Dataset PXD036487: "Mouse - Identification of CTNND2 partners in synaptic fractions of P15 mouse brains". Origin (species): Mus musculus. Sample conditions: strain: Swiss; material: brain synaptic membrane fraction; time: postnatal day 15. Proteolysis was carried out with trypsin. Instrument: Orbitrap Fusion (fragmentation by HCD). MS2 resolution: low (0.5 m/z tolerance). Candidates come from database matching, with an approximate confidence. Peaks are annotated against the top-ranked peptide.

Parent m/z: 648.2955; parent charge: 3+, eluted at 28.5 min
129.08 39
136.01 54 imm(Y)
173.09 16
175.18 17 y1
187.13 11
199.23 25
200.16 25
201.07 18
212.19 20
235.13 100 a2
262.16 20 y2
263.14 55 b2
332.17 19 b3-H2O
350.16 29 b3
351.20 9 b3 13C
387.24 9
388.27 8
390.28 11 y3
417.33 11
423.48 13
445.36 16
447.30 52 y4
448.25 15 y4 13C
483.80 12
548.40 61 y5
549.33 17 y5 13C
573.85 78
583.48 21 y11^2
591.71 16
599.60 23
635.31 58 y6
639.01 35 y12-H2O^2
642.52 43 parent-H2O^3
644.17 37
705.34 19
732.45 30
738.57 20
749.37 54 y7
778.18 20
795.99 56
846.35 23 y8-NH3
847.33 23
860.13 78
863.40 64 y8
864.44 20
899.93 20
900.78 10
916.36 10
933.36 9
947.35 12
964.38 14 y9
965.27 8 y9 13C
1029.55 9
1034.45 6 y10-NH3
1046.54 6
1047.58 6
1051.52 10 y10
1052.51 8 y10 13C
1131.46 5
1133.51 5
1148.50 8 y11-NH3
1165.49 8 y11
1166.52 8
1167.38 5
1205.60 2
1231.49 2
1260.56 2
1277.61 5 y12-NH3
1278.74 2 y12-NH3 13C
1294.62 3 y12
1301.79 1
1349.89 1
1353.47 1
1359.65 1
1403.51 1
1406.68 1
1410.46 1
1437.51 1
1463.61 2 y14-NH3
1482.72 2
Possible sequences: {"VYSLGEENSTNNSTGQSR": "99%"}
Explained intensity: 52% | Bond coverage: 14 of 17 | From protein: Vang-like protein 2 (Vangl2, Q91ZD4) | Protein's organism: Mus musculus | Precursor neutral mass: 1941.865 Da | Order not fixed by the main ion series: V1-Y2, L4-E6